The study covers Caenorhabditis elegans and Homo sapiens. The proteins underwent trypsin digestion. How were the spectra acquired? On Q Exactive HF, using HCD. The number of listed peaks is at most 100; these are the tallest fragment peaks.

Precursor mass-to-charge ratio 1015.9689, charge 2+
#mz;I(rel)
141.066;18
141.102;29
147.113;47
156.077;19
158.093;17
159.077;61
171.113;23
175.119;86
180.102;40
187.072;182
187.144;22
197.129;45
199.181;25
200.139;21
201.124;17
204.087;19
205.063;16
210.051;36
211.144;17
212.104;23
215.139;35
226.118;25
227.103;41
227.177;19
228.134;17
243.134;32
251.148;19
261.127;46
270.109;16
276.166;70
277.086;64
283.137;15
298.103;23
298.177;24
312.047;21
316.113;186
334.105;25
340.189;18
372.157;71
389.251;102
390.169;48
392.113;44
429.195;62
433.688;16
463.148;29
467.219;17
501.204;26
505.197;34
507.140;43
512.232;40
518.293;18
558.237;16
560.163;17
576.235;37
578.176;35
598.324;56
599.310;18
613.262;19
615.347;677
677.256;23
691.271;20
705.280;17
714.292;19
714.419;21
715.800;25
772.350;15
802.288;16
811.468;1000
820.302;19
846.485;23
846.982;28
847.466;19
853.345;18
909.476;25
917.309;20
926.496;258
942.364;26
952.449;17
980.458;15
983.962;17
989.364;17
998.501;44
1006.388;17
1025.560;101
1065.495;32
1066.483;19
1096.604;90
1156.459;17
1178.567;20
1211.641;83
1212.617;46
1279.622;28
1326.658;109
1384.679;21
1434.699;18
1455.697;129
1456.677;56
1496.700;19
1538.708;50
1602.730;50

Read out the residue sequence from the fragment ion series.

The precursor, m/z 1015.9689 with charge state 2+, has neutral mass 2029.923 Da.

Here is the y series, read from the C-terminus and starting from water plus a proton (19.018):
y1 175.119: +156.101 = R
y2 276.166: +101.047 = T
y3 389.251: +113.085 = L/I
y4 518.293: +129.042 = E
y5 615.347: +97.054 = P
y6 714.419: +99.072 = V
y7 811.468: +97.049 = P
y8 926.496: +115.028 = D
y9 1025.560: +99.064 = V
y10 1096.604: +71.044 = A
y11 1211.641: +115.037 = D
y12 1326.658: +115.017 = D
y13 1455.697: +129.039 = E
y14 1602.730: +147.033 = M(+15.99)
MH+ - last y ion: 428.20 = residues left unassigned

The b ladder begins at 1.007 (a proton) and is read from the N-terminus:
b 187.072: +186.065 = a gap that fits W, or A + D, or E + G (order open)
b 316.113: +129.041 = E
b 429.195: +113.082 = L/I
b 576.235: +147.040 = M(+15.99)
b 705.280: +129.045 = E
b 820.302: +115.022 = D

What the steps support is (186.065 Da)ELM(+15.99)EDDAVDPVPELTR; they leave the rest open. L = Leu or Ile.

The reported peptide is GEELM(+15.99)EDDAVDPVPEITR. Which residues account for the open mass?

Gap 186.065 -> GE (186.064)
Total: 2029.915 Da calculated, 2029.923 Da from the precursor.

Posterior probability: 99%
Peak labels: 175.12 is y1 | 276.17 is y2 | 389.25 is y3 | 518.29 is y4 | 615.35 is y5 | 714.42 is y6 | 811.47 is y7 | 926.50 is y8 | 1025.56 is y9 | 1096.60 is y10 | 1211.64 is y11 | 1326.66 is y12 | 1455.70 is y13 | 1602.73 is y14 | 187.07 is b2 | 316.11 is b3 | 429.20 is b4 | 576.24 is b5 | 705.28 is b6 | 820.30 is b7 | 158.09 is y1-NH3 | 598.32 is y5-NH3 | 909.48 is y8-NH3 | 298.10 is b3-H2O | 512.23 is b5-CH4SO | 802.29 is b7-H2O | 917.31 is b8-H2O | 942.36 is b9-CH4SO | 1156.46 is b11-CH4SO | 159.08 is a2 | 983.96 is p-CH4SO^2 | 171.11 is internal AV | 187.14 is internal IT-CO | 197.13 is internal PV | 215.14 is internal IT | 227.10 is internal PE | 243.13 is internal EL | 261.13 is internal LM(+15.99) | 277.09 is internal M(+15.99)E | 340.19 is internal PEI | 372.16 is internal ELM(+15.99)-H2O | 390.17 is internal ELM(+15.99) | 392.11 is internal M(+15.99)ED | 505.20 is internal LM(+15.99)ED | 507.14 is internal M(+15.99)EDD